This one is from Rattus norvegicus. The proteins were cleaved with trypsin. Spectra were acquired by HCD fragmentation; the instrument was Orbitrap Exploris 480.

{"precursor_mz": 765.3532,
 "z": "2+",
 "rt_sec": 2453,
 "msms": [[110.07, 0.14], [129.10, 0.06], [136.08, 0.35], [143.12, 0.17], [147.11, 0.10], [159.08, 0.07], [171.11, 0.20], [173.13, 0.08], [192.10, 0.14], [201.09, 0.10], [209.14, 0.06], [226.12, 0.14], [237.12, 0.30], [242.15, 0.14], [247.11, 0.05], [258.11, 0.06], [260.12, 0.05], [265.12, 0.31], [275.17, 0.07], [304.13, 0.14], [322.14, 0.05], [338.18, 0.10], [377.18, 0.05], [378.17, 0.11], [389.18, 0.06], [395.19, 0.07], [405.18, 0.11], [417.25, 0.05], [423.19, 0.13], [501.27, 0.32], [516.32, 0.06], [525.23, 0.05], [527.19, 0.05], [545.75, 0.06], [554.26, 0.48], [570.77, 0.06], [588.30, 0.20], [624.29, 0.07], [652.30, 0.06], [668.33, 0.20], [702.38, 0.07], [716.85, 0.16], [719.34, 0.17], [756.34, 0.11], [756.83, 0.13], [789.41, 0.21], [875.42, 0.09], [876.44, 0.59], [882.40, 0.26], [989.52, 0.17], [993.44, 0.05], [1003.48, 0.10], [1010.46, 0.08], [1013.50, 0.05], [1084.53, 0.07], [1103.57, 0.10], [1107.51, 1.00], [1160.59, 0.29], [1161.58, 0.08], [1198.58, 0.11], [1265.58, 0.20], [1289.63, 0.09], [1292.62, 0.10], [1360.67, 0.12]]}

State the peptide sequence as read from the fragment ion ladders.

Charge 2+ and m/z 765.3532 put the neutral mass of the precursor at 1528.692 Da.

Here is the y series, read from the C-terminus and starting from water plus a proton (19.018):
y1 147.11: +128.09 = K
y2 275.17: +128.06 = Q
y4 501.27: +226.10 = a gap that fits E + P (order open)
y5 588.30: +87.03 = S
y6 719.34: +131.04 = M
y7 882.40: +163.06 = Y
y8 1010.46: +128.06 = Q
y9 1107.51: +97.05 = P
y11 1265.58: +158.07 = a gap that fits A + S, or G + T (order open)
Going from the last y ion to the whole peptide (MH+): 264.12 = a gap that fits T + Y (order open)

b ladder from the N-terminus, baseline proton = 1.007:
b2 265.12: +264.11 = a gap that fits T + Y (order open)
b3 322.14: +57.02 = G
b4 423.19: +101.05 = T

Partial sequence: [264.11 Da]GTPQYMS[226.10 Da]QK.

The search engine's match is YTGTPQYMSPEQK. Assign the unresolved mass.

The gap of 264.11 is YT, calculated 264.111.
The gap of 226.10 is PE, calculated 226.095.
Calculated mass 1528.687 Da; observed 1528.692 Da.

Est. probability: 99%
Marked peaks: {"147.11": "y1 +K", "275.17": "y2 +Q", "501.27": "y4 +PE", "588.30": "y5 +S", "719.34": "y6 +M", "882.40": "y7 +Y", "1010.46": "y8 +Q", "1107.51": "y9 +P", "554.26": "y9²⁺", "1265.58": "y11 +GT", "265.12": "b2 +YT", "322.14": "b3 +G", "423.19": "b4 +T", "129.10": "y1-H2O", "993.44": "y8-NH3", "545.75": "y9-NH3²⁺", "624.29": "y11-H2O²⁺", "247.11": "b2-H2O", "304.13": "b3-H2O", "405.18": "b4-H2O", "237.12": "a2", "395.19": "a4", "756.34": "precursor-H2O²⁺", "756.83": "precursor-NH3²⁺", "159.08": "TG internal", "226.12": "PQ internal", "260.12": "TGT internal", "389.18": "PQY internal", "136.08": "immonium Y"}